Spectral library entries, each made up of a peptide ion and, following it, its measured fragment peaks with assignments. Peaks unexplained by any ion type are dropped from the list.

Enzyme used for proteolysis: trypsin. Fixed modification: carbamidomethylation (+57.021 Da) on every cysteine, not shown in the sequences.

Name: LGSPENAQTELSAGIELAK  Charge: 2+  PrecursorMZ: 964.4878
147.118 / 47 [y1]
171.120 / 40 [b2]
218.156 / 67 [y2]
300.155 / 40 [internal-GIE]
341.145 / 100 [internal-PEN]
371.191 / 25 [internal-AGIE]
412.192 / 39 [internal-PENA]
460.263 / 29 [y4]
630.388 / 55 [y6]
652.289 / 24 [b7-NH3]
701.412 / 28 [y7]
788.472 / 47 [y8]
901.544 / 27 [y9]
1030.566 / 39 [y10]
1131.613 / 52 [y11]
Estimated confidence: 0.99

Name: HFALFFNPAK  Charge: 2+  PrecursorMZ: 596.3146
285.135 / 100 [b2]
315.197 / 31 [y3]
338.164 / 92 [b3-H2O]
469.258 / 38 [b4]
576.318 / 23 [y5]
616.322 / 32 [b5]
763.375 / 38 [b6]
819.469 / 23 [y7-NH3]
877.403 / 38 [b7]
Estimated confidence: 0.99

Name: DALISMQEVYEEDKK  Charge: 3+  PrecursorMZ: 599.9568
159.080 / 66 [a2]
187.076 / 100 [b2]
272.165 / 25 [a3]
275.208 / 43 [y2]
300.156 / 38 [b3]
347.144 / 28 [internal-SMQ]
390.232 / 30 [y3]
519.275 / 26 [y4]
630.310 / 26 [y5-H2O]
648.329 / 30 [y5]
811.375 / 100 [y6]
899.438 / 26 [precursor++]
910.445 / 41 [y7]
Estimated confidence: 0.99